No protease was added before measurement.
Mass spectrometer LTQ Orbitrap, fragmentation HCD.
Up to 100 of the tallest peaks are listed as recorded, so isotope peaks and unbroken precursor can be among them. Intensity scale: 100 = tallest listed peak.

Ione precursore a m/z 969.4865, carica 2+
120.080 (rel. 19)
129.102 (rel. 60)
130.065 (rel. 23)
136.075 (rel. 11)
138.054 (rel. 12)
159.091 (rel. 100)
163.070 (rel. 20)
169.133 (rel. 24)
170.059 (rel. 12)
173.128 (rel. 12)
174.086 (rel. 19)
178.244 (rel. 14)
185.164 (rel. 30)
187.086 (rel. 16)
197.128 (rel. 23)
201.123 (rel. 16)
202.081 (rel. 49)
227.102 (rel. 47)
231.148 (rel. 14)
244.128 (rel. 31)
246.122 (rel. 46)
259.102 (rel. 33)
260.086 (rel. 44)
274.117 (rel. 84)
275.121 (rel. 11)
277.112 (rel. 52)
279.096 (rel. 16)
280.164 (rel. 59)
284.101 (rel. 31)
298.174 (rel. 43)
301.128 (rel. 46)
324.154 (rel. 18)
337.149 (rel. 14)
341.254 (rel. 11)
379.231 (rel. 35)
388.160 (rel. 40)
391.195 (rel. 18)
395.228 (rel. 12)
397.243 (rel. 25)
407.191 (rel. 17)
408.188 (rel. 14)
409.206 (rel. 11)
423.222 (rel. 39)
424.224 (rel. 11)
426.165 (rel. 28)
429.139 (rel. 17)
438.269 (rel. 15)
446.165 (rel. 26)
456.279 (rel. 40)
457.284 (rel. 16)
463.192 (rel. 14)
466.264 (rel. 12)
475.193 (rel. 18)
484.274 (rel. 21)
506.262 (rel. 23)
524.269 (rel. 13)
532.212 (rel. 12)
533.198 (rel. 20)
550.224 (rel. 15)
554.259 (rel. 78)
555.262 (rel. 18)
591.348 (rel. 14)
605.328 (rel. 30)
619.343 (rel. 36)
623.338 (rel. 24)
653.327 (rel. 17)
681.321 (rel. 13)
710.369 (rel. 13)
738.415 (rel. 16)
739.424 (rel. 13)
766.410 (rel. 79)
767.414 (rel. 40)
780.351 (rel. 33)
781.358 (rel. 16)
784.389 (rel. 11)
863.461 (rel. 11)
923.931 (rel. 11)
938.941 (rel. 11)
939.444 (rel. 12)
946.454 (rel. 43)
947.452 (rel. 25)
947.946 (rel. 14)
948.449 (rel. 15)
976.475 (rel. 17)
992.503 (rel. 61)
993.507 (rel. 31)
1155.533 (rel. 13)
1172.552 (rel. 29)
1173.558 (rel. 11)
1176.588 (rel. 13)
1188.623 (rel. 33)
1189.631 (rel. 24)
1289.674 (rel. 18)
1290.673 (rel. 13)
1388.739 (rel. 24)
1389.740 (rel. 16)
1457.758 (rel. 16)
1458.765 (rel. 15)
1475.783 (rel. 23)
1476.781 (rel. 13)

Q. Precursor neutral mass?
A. Mass (neutral) 1936.958 Da, computed as (m/z − 1.00728) × 2.

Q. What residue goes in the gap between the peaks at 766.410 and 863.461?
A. The gap equals 97.051 and corresponds to proline (P), which has a residue mass of 97.053.

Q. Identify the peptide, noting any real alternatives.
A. LVKDYFPEPVTVSWNSG
Posterior probability: 99%

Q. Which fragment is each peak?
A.
y2 163.070
y3 277.112
y4 463.192
y5 550.224
y9 946.454
y11 1172.552
b3 341.254
b4 456.279
b5 619.343
b6 766.410
b7 863.461
b8 992.503
b10 1188.623
b11 1289.674
b12 1388.739
b13 1475.783
y3-H2O 259.102
y3-NH3 260.086
y4-NH3 446.165
y5-H2O 532.212
y5-NH3 533.198
y11-NH3 1155.533
b4-H2O 438.269
b13-H2O 1457.758
a2 185.164
a5 591.348
a6 738.415
internal-PVT-H2O 280.164
internal-PVT 298.174
internal-PEP 324.154
internal-SWN 388.160
internal-PVTV 397.243
internal-KDY 407.191
internal-YFP 408.188
internal-PEPV 423.222
internal-DYF 426.165
internal-SWNS 475.193
internal-PVTVS 484.274
internal-VKDY 506.262
internal-PEPVT 524.269
internal-KDYF 554.259
internal-PEPVTV 623.338
immonium F 120.080
immonium Y 136.075
immonium W 159.091
internal-PEPV iso1 424.224
b4 iso1 457.284
internal-KDYF iso1 555.262
a6 iso1 739.424
b6 iso1 767.414
y9 iso1 947.452
y9 iso2 948.449
b8 iso1 993.507
y11 iso1 1173.558
b10 iso1 1189.631
b11 iso1 1290.673
b12 iso1 1389.740
b13-H2O iso1 1458.765
b13 iso1 1476.781

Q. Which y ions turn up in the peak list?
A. y2, y3, y4, y5, y9 and y11.

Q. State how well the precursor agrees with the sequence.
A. Theory gives m/z 969.4858; the error is then +0.7 ppm.

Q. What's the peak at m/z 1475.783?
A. m/z 1475.783 is assigned as b13, that is, the first 13 residues (LVKDYFPEPVTVS), charge 1+.

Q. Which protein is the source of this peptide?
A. Immunoglobulin gamma-1 heavy chain (P0DOX5), residues 147 to 163 (shared; other genes: 4).